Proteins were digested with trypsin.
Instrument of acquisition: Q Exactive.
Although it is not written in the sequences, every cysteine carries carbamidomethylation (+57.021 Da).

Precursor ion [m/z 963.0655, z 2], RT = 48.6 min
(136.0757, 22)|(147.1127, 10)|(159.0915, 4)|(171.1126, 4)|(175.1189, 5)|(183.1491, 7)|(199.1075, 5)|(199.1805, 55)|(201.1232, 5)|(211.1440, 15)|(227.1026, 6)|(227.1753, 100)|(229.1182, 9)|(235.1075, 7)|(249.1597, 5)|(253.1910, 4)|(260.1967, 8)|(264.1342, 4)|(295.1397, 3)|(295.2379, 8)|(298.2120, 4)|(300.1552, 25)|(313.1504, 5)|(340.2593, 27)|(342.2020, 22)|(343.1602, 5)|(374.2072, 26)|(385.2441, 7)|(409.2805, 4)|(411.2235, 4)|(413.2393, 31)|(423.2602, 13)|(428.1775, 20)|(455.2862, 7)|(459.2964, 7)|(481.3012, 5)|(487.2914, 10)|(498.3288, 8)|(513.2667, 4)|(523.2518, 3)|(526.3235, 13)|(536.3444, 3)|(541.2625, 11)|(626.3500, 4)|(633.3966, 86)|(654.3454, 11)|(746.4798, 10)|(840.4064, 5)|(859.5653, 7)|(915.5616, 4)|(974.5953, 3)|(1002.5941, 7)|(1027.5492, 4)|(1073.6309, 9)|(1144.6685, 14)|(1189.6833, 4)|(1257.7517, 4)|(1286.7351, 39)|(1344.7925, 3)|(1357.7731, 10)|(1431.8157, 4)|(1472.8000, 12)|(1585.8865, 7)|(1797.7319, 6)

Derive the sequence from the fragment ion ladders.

The neutral mass is 1924.116 Da for the 2+ precursor at m/z 963.0655.

Here is the y series, read from the C-terminus and starting from water plus a proton (19.018):
y1 147.1127: +128.0949 = K
y2 260.1967: +113.0840 = L/I
y3 423.2602: +163.0635 = Y
y4 536.3444: +113.0842 = L/I
y5 633.3966: +97.0522 = P
y6 746.4798: +113.0832 = L/I
y7 859.5653: +113.0855 = L/I
y8 974.5953: +115.0300 = D
y10 1189.6833: +215.0880 = tentatively N + T, or Q + S, order unknown
y11 1286.7351: +97.0518 = P
y12 1357.7731: +71.0380 = A
y13 1472.8000: +115.0269 = D
y14 1585.8865: +113.0865 = L/I
Going from the last y ion to the whole peptide (MH+): 339.24 = a stretch that the mass alone does not identify

b series from the N-terminal end, starting value H+ (1.007):
b2 227.1753: +226.1680 = a gap consistent with L/I + L/I
b3 340.2593: +113.0840 = L/I

Together the steps give [226.1680 Da]LLDAP[215.0880 Da]DLLPLYLK, with each open stretch written as its mass. Leu and Ile weigh the same, so both are written L.

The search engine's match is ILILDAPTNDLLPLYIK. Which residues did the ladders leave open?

IL accounts for the 226.1680 gap (calc. 226.168).
TN accounts for the 215.0880 gap (calc. 215.091).
The peptide's calculated mass is 1924.129 Da.

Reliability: 90%
Matched peaks: 136.0757 (immonium Y); 147.1127 (y1+); 171.1126 (PT-CO internal); 183.1491 (LP-CO internal); 199.1075 (PT internal); 199.1805 (a2+); 201.1232 (LD-CO internal); 211.1440 (LP internal); 227.1753 (b2+); 229.1182 (LD internal); 260.1967 (y2+); 295.1397 (PTN-H2O internal); 300.1552 (LDA internal); 313.1504 (PTN internal); 340.2593 (b3+); 342.2020 (ILD internal); 343.1602 (NDL internal); 374.2072 (PLY internal); 413.2393 (ILDA internal); 423.2602 (y3+); 428.1775 (PTND internal); 455.2862 (LILD internal); 487.2914 (LPLY internal); 536.3444 (y4+); 541.2625 (PTNDL internal); 633.3966 (y5+); 654.3454 (PTNDLL internal); 746.4798 (y6+); 859.5653 (y7+); 974.5953 (y8+); 1189.6833 (y10+); 1286.7351 (y11+); 1357.7731 (y12+); 1472.8000 (y13+); 1585.8865 (y14+)